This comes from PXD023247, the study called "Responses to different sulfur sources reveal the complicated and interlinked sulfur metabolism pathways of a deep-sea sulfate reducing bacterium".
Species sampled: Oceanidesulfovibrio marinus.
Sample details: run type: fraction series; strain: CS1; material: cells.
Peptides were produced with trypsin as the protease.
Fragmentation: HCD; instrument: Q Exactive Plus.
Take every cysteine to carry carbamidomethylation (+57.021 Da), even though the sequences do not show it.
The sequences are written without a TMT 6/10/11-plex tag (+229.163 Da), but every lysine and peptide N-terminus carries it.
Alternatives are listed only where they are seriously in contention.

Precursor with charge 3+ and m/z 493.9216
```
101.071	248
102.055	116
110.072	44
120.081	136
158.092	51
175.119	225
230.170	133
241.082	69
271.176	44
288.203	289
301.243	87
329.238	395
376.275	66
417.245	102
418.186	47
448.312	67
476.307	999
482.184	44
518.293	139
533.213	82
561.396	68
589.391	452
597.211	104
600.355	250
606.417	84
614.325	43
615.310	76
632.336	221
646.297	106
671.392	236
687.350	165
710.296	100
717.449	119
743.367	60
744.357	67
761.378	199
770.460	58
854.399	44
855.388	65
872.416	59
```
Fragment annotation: {"y1-NH3": 158.092, "y1": 175.119, "intact tag": 230.170, "y3-CH4SO": 418.186, "y3": 482.184, "y4-CH4SO": 533.213, "y4": 597.211, "b4": 600.355, "y5-CH4SO": 646.297, "b5": 671.392, "y5": 710.296, "b6": 770.460}
Putative peptide: ALADAVLDM[Oxidation]CR (confidence 99%)
Molecular formula: C58[13C]4H107N16[15N]O20S2 | Precursor mass error: +0.4 ppm | Bond coverage: 6 of 10 | Species: Oceanidesulfovibrio marinus